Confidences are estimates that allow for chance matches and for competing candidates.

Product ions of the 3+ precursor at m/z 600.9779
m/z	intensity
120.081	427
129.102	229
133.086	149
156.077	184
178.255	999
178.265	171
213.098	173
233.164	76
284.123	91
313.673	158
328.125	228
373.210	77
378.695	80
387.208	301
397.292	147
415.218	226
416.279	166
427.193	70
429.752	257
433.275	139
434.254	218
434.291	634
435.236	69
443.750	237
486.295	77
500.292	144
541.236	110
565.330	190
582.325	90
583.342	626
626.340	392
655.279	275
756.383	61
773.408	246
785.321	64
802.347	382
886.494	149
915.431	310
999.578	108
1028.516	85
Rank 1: KVNFHFILFNNVDGH
How sure: 0.99
Mods: none; Precursor error: +0.6 ppm; Backbone bonds with an ion: 10 of 14; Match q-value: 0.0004; Neutral mass: 1799.912 Da; Residues whose order the peaks leave open: K1-H5
Assignments: 120.081 is imm(F), 156.077 is y1, 213.098 is y2, 313.673 is b5²⁺, 328.125 is y3, 378.695 is b6-NH3²⁺, 387.208 is b6²⁺, 427.193 is y4, 435.236 is b7-NH3²⁺, 443.750 is b7²⁺, 500.292 is b8²⁺, 541.236 is y5, 626.340 is b5, 655.279 is y6, 756.383 is b6-NH3, 773.408 is b6, 785.321 is y7-NH3, 802.347 is y7, 886.494 is b7, 915.431 is y8, 999.578 is b8, 1028.516 is y9

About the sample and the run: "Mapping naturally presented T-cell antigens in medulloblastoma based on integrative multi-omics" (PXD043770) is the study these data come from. Origin (species): Homo sapiens. Sample conditions: material: brain tumor tissue; clinical group: medulloblastoma; extract: HLA class II immunoprecipitation (Tü39 and L243). No protease was added before measurement. Note that the data were acquired on Orbitrap Fusion Lumos with HCD fragmentation.